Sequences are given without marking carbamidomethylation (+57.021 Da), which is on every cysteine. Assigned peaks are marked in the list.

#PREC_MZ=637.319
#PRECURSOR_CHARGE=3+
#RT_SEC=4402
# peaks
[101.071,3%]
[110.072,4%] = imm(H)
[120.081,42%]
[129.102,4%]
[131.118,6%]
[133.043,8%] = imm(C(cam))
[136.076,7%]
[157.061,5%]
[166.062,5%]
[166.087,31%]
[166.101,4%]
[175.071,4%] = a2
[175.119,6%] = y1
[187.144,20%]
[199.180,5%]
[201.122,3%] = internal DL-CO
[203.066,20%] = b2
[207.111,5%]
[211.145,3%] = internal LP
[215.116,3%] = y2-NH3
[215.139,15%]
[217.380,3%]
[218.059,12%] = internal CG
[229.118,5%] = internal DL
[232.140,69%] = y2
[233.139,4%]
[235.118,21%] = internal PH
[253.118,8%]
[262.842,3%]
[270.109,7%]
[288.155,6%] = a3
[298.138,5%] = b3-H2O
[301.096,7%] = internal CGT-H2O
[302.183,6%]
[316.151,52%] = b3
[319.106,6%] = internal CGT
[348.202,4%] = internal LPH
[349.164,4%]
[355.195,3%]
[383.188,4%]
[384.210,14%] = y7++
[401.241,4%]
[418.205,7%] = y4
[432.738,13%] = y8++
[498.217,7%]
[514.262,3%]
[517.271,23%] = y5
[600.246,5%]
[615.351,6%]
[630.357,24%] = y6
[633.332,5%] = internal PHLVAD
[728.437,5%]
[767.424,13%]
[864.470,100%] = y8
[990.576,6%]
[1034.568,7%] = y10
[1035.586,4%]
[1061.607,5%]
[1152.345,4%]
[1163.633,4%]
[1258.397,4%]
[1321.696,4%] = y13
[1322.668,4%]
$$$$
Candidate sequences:
1) SDLLCGTEGLPHLVADGR | firm
Modified residues: only the fixed ones; Monoisotopic mass: 1908.9364 Da; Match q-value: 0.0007; Protein's organism: Phaeodactylum tricornutum; Precursor neutral mass: 1908.935 Da

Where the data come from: Species: Phaeodactylum tricornutum. Sample conditions: strain: Pt1 CCMP2561; material: cells; time: 7 days. Protease: trypsin. Mass spectrometer Q Exactive HF, fragmentation HCD.